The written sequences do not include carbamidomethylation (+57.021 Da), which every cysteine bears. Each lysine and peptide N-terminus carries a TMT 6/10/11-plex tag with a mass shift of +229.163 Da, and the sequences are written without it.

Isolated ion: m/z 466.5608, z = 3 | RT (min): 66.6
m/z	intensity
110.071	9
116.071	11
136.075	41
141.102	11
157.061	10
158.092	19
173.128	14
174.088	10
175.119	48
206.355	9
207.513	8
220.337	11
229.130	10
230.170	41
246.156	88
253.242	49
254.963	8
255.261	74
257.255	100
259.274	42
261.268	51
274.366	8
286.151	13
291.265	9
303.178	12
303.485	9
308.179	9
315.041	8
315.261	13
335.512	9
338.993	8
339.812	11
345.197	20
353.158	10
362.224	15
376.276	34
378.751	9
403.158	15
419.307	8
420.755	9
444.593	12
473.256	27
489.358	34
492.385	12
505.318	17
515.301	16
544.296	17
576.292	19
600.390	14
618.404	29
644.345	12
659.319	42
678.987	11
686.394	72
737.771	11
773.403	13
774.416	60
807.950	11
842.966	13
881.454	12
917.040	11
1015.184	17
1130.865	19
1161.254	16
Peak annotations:
175.119	y1
303.178	y2
576.292	y4
345.197	b1
473.256	b2
544.296	b3
659.319	b4
158.092	y1-NH3
286.151	y2-NH3
136.075	imm Y
230.170	tag ion
Likeliest peptide: DQADYCIQR - secure
PTMs: only the fixed ones; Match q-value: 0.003; Protein: Spectrin alpha (MGAL_10B045158, A0A8B6D810); Protein's organism: Mytilus galloprovincialis; Observed mass: 1396.661 Da

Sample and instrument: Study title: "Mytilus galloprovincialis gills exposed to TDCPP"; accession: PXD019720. Derived from Mytilus galloprovincialis. The sample: run type: fraction series; material: gills; mixed conditions: control, solvent control (acetone) and TDCPP 10 µg/L at 7 and 28 days; extract: high pH reversed-phase peptide fraction; fraction: fraction 1. Protein cleavage by trypsin. Acquisition instrument: LTQ Orbitrap Elite.